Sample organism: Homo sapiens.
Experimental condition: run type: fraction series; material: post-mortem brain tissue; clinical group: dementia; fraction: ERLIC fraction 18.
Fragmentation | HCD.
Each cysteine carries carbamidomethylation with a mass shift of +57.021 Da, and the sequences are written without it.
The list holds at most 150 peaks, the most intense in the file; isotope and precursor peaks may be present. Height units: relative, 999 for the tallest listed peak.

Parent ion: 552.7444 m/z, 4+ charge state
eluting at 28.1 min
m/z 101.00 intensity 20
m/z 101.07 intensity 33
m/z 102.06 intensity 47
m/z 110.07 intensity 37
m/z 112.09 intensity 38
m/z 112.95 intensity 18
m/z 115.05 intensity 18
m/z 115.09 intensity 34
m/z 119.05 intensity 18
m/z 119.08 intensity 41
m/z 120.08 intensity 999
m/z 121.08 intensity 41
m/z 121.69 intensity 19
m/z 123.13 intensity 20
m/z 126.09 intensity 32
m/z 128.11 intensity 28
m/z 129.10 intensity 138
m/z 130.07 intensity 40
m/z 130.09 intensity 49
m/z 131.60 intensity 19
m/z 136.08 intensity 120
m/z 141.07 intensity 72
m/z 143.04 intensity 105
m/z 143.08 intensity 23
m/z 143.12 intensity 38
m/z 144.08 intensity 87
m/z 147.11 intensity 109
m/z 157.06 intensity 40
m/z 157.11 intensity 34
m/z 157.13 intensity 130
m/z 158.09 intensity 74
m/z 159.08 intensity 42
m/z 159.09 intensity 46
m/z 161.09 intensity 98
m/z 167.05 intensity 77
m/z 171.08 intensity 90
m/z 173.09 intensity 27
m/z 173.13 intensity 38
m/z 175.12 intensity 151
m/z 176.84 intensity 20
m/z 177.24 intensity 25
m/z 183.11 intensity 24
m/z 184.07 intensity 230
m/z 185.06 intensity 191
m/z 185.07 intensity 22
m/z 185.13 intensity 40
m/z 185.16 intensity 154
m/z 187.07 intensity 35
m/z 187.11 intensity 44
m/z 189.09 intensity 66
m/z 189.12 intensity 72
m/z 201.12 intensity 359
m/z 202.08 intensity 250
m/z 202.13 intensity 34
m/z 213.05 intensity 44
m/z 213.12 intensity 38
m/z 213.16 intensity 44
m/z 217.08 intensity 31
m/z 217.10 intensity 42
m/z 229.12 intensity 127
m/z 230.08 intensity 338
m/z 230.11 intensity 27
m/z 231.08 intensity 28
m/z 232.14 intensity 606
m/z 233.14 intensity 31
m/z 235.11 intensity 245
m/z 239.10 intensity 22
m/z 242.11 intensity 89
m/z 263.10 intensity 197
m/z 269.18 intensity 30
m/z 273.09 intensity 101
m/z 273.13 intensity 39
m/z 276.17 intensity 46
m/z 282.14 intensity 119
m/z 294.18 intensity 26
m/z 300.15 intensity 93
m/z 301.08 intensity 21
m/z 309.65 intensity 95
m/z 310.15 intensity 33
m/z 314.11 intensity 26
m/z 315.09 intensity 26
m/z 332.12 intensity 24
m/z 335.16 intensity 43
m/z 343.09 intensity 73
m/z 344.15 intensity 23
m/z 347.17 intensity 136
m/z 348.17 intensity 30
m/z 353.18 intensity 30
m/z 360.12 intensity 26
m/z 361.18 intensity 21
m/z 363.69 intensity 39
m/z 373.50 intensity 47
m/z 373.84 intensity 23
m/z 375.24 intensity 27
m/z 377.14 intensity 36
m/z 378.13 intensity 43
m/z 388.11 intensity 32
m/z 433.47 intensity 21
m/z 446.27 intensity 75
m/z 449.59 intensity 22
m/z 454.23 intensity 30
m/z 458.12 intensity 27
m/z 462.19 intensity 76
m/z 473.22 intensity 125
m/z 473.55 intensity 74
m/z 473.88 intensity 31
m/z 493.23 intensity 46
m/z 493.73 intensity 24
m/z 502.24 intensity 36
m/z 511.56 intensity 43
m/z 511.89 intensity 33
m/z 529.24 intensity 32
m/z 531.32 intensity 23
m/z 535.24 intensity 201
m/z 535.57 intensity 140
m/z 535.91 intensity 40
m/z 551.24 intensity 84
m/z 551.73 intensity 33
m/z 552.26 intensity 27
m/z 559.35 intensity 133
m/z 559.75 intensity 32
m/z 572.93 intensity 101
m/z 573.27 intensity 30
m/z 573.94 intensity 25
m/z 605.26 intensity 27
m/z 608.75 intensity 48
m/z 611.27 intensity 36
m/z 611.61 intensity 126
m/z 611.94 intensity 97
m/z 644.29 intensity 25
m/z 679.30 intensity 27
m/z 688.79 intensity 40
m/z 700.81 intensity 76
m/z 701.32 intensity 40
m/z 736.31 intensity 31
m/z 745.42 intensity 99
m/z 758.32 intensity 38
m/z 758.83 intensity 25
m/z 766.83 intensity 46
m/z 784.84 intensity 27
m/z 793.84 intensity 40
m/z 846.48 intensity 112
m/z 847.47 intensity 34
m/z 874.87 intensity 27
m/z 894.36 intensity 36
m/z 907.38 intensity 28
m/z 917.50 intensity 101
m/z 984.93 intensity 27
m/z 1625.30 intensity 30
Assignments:
m/z 120.08: imm F
m/z 232.14: y2+
m/z 201.12: internal-DL-CO
m/z 230.08: b2+
m/z 202.08: a2+
m/z 235.11: internal-DF-CO
m/z 535.24: y14+++
m/z 263.10: internal-DF
m/z 175.12: y1+
m/z 535.57: y14+++ isotope
m/z 347.17: y3+
m/z 157.13: internal-LA-CO
m/z 229.12: internal-DL
m/z 473.22: y12+++
m/z 572.93: y15+++
m/z 309.65: y5++
m/z 300.15: internal-DLA
m/z 462.19: y4+
m/z 700.81: y12-NH3++
m/z 473.55: y12+++ isotope
m/z 158.09: y1-NH3+
m/z 608.75: y10-NH3++
m/z 373.50: y9+++
m/z 766.83: y13++
m/z 493.23: y8-H2O++
m/z 213.05: b2-NH3+
m/z 335.16: y8+++
m/z 511.56: y13+++
m/z 378.13: internal-DFD
m/z 159.08: internal-AD-CO
m/z 121.08: imm F isotope
m/z 185.13: internal-LA
m/z 701.32: y12-NH3++ isotope
m/z 793.84: y14-NH3++
m/z 535.91: y14+++ 2nd isotope
m/z 112.09: imm R-NH3
m/z 758.32: y13-NH3++
m/z 502.24: y8++
m/z 611.27: y16+++
m/z 377.14: b3+
m/z 187.07: internal-AD
m/z 202.13: internal-DL-CO isotope
m/z 157.11: y1-H2O+
m/z 511.89: y13+++ isotope
m/z 310.15: y5++ isotope
m/z 559.75: y9++
m/z 233.14: y2+ isotope
m/z 473.88: y12+++ 2nd isotope
m/z 573.27: y15+++ isotope
m/z 348.17: y3+ isotope
m/z 231.08: b2+ isotope
m/z 360.12: b3-NH3+
m/z 758.83: y13-NH3++ isotope
m/z 493.73: y8-H2O++ isotope
m/z 373.84: y9+++ isotope
Candidate sequences:
1) NDFDLADALDDRNDRDDGR, 0.99
Modifications: none
Molecular formula: C87H134N30O38
Error: +0.4 ppm
Protein: CD99 antigen-like protein 2 (CD99L2, Q8TCZ2)
Location: 117-135
Observed mass: 2206.948 Da
Order not fixed by the main ion series: N1-D2, A8-D10, R12-D14